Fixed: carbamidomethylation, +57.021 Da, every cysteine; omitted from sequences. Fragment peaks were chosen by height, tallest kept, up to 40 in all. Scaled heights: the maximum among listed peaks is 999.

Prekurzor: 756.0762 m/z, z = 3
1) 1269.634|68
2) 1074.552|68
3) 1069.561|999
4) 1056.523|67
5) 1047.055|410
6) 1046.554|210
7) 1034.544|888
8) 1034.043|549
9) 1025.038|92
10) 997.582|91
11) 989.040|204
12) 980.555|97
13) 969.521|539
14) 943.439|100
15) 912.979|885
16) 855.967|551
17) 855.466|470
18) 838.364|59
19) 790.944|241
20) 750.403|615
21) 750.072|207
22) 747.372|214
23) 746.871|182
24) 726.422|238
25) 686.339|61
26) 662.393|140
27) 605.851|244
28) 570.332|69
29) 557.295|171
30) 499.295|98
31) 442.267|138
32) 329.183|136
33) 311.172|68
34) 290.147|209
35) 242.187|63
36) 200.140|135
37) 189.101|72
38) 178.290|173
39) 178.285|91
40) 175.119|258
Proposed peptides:
#1 KAEIDEEQLAAAPVIIREDR [0.99]
Mods: none
Formula: C97H164N28O34
Calculated mass: 2265.1965 Da
Precursor error: +4.5 ppm
Backbone bonds with an ion: 13 of 19
Source protein: Arginine--tRNA ligase (argS, Q8XCH2)
Location: 473-492
Stretches of unproven order: P13-E18
Ion assignments:
y1 175.119
b2 200.140
y2 290.147
b3-H2O 311.172
b3 329.183
b4 442.267
y8++ 499.295
b5 557.295
y10++ 570.332
y11++ 605.851
y12++ 662.393
b6 686.339
y13++ 726.422
parent-H2O+++ 750.072
parent-NH3+++ 750.403
y14++ 790.944
y15++ 855.466
y15++ isotope 855.967
y16++ 912.979
b8 943.439
y17++ 969.521
y8-NH3 980.555
b18++ 989.040
y8 997.582
y18-H2O++ 1025.038
y18++ 1034.043
y18++ isotope 1034.544
b19++ 1046.554
b19++ isotope 1047.055
b9 1056.523
y19++ 1069.561
b12 1269.634

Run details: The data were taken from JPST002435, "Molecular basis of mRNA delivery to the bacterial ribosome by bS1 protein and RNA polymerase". The sample was taken from Escherichia coli. Sample conditions: fraction: peptide SEC fraction 8. Proteolytic enzyme: trypsin. Fragmentation by HCD; spectra measured on Orbitrap Fusion Lumos.